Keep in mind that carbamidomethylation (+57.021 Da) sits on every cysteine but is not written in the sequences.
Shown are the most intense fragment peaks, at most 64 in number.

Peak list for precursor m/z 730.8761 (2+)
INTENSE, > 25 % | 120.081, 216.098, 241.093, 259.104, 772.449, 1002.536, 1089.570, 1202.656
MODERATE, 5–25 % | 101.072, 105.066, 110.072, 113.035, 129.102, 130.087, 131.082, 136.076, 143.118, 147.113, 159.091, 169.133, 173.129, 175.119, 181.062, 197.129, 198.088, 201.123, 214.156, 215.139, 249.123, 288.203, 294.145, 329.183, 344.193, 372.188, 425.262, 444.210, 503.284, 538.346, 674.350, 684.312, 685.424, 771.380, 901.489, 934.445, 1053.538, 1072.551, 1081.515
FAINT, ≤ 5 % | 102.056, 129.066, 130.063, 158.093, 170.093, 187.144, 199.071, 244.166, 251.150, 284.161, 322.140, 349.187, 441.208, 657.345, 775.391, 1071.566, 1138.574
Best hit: [+43.0058]-SQISTESFLHLR 99%
Mods: carbamylation on the N-terminus; Calculated monoisotopic mass: 1459.7419 Da; Share of listed intensity explained: 62%; Protein match: 5-oxoprolinase (OPLAH, O14841); Species: Homo sapiens
Fragment matches:
imm(Q) 101.072
imm(E) 102.056
imm(H) 110.072
imm(F) 120.081
y(1)-NH3 158.093
internal IS-CO 173.129
y(1) 175.119
internal IS 201.123
b(2)-H2O 241.093
internal LH 251.150
b(2) 259.104
y(2) 288.203
internal QIS 329.183
a(3) 344.193
b(3) 372.188
y(3) 425.262
b(4)-H2O 441.208
y(4) 538.346
y(11)-NH3++ 657.345
y(6) 772.449
y(7) 901.489
y(8) 1002.536
y(9)-H2O 1071.566
y(9)-NH3 1072.551
y(9) 1089.570
y(10) 1202.656

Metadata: In terms of species, the sample is from Homo sapiens. Sample details: material: liver tissue; method: LC-MS/MS, Q Exactive HF. Enzymatic digestion was performed using trypsin. Fragmentation was carried out by HCD.